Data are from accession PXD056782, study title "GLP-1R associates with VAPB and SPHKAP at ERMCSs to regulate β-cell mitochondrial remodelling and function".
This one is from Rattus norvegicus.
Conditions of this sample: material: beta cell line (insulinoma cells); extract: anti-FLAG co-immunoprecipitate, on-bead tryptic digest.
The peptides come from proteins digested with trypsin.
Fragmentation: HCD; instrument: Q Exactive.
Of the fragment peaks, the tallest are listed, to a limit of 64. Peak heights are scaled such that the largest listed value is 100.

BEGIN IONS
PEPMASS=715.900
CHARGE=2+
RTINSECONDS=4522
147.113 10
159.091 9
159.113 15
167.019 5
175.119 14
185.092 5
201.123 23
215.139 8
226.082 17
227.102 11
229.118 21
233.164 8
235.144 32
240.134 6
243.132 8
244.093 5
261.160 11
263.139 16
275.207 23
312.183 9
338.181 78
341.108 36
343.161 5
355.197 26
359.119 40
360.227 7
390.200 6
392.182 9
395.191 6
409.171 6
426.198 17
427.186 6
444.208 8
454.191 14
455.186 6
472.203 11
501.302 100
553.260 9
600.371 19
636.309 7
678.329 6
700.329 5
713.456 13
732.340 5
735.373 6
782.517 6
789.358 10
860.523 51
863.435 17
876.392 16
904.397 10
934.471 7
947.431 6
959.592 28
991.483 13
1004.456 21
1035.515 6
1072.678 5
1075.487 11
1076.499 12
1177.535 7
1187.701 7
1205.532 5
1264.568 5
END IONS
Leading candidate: ENDLVFLVPEKK (99%)
Chemical formula: C66H107N15O20
Intensity explained: 54%
Bond coverage: 9 of 11
Measured neutral mass: 1429.785 Da
Order not fixed by the main ion series: E1-N2, P9-E10
Annotation:
- 147.113: y1+
- 275.207: y2+
- 501.302: y4+
- 600.371: y5+
- 713.456: y6+
- 860.523: y7+
- 959.592: y8+
- 1072.678: y9+
- 1187.701: y10+
- 244.093: b2+
- 359.119: b3+
- 472.203: b4+
- 226.082: b2-H2O+
- 341.108: b3-H2O+
- 454.191: b4-H2O+
- 553.260: b5-H2O+
- 700.329: b6-H2O+
- 444.208: a4+
- 201.123: internal DL-CO
- 227.102: internal PE
- 229.118: internal DL
- 233.164: internal FL-CO
- 261.160: internal FL
- 343.161: internal NDL
- 355.197: internal PEK
- 360.227: internal LVF
Probably mixed in: YVELFLNSTAGASGGAYEHR, charge 3, m/z 714.68; its peaks: y1+ 175.119, b2+ 263.139, b3+ 392.182, y6+ 732.340, y7+ 789.358, y8+ 876.392, y9+ 947.431, y10+ 1004.456, y11+ 1075.487